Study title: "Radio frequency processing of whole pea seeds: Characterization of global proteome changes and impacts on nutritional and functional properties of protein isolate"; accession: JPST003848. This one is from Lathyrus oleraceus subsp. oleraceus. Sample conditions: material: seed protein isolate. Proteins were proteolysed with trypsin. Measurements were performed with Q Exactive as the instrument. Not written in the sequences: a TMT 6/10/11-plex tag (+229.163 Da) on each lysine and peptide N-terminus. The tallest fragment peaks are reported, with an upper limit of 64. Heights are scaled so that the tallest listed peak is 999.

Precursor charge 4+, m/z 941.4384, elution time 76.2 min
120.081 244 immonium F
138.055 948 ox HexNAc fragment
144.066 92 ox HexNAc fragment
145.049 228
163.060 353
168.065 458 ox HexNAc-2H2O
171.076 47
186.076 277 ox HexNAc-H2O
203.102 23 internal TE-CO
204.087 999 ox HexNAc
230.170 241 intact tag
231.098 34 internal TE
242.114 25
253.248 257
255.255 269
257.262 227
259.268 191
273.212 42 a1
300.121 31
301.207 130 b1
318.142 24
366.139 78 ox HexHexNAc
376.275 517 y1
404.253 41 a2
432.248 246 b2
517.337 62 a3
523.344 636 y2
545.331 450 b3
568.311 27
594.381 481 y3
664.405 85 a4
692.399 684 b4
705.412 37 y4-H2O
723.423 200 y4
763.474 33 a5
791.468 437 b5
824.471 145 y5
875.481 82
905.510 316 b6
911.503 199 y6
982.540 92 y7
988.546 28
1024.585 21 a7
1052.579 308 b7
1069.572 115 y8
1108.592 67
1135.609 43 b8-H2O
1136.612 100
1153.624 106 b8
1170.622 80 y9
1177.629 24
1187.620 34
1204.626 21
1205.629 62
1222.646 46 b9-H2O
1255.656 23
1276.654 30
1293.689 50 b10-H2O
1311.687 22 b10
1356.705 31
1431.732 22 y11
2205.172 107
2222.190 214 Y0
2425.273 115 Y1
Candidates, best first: {"AMLFVN[Glycan:HexNAc2Hex7]FTSASTEAFK": "highly likely, 90%"}
PTMs: an N-glycan of composition HexNAc2Hex7 on N6 | Molecular formula: C155[13C]8H258N22[15N]2O73S | Monoisotopic mass: 3761.7144 Da | Precursor mass error: +2.7 ppm | Bond coverage: 15 of 15 | Source protein: Protein disulfide-isomerase (KIW84_052612, A0A9D4WP68) | Protein positions: 271-286 | Neutral mass: 3761.724 Da